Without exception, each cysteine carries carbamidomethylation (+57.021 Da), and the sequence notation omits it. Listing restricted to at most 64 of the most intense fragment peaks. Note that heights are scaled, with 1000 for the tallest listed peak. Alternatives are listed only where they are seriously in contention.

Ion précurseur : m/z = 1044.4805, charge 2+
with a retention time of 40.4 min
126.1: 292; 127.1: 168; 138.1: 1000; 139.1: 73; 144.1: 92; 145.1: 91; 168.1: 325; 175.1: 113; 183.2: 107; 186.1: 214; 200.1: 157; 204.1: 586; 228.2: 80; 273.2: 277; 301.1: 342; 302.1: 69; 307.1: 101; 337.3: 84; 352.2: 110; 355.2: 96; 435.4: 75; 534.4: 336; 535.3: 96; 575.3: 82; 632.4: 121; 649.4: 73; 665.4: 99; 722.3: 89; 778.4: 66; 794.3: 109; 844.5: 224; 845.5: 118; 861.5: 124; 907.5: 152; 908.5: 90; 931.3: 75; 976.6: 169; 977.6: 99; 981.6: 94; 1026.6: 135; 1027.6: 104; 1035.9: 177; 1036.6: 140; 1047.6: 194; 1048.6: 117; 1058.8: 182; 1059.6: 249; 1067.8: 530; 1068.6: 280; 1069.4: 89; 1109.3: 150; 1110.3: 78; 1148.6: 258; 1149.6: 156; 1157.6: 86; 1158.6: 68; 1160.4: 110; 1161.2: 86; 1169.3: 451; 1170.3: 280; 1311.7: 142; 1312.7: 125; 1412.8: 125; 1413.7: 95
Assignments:
mz,ion
200.1,a2
907.5,y7
1026.6,b10-H2O
794.3,y6
1027.6,b10-H2O iso1
307.1,y2
665.4,y5
355.2,b4-NH3
908.5,y7 iso1
1157.6,y9
228.2,b2
1158.6,y9 iso1
Putative peptide: QVGSLDTTELHLEDENCK
ID confidence: 90%
Close rivals: none
Theoretical neutral mass: 2086.9477 Da | Mass error: -0.6 ppm | Explained intensity: 12% | Bonds covered: 6 of 17 | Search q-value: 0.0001 | Protein: ZP domain-containing protein (A0A913XQT1) | Location: 39-56 | Neutral mass: 2086.946 Da

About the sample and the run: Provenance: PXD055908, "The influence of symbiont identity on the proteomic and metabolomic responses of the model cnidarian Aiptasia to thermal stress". The sample was taken from Exaiptasia diaphana. Sample details: material: host tissue fraction (symbionts removed). Protease used: trypsin. The measurements used Orbitrap Fusion Lumos as the mass spectrometer and HCD for fragmentation. Fragment tolerance: 0.5 m/z.